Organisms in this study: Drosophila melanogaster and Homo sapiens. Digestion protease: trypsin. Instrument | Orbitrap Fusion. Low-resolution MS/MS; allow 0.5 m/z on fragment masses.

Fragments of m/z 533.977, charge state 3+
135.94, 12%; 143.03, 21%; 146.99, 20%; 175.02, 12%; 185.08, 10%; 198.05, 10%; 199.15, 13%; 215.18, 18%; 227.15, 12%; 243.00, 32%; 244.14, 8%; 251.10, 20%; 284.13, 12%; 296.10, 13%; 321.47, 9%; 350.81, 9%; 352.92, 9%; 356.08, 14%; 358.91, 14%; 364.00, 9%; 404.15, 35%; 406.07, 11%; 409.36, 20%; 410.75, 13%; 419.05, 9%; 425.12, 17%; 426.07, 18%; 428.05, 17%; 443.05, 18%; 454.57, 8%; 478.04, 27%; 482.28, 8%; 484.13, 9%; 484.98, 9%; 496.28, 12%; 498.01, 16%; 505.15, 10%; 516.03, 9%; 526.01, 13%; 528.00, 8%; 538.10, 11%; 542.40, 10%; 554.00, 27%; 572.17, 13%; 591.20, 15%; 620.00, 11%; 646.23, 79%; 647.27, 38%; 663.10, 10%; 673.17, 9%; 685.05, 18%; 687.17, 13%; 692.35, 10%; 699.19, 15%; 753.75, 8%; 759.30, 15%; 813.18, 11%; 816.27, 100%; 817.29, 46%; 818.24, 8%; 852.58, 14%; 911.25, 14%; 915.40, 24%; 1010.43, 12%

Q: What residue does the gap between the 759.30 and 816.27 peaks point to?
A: Gap: 56.97 | Match: glycine (G) | Residue mass: 57.02

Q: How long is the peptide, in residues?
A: 15 residues.

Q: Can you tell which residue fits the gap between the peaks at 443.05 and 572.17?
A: That is a gap of 129.12, so it matches glutamate (E) (residue mass 129.04).

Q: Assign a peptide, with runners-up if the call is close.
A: ESILELVGLLEGSLK (99%)

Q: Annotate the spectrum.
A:
- y8, 816.27
- y6, 646.23
- y8 iso1, 817.29
- y6 iso1, 647.27
- y4, 404.15
- y2-17, 243.00
- y9, 915.40
- y1, 146.99
- b4, 443.05
- b4-18, 425.12
- y7, 759.30
- b5, 572.17
- y13(2+), 692.35
- p-18(3+), 528.00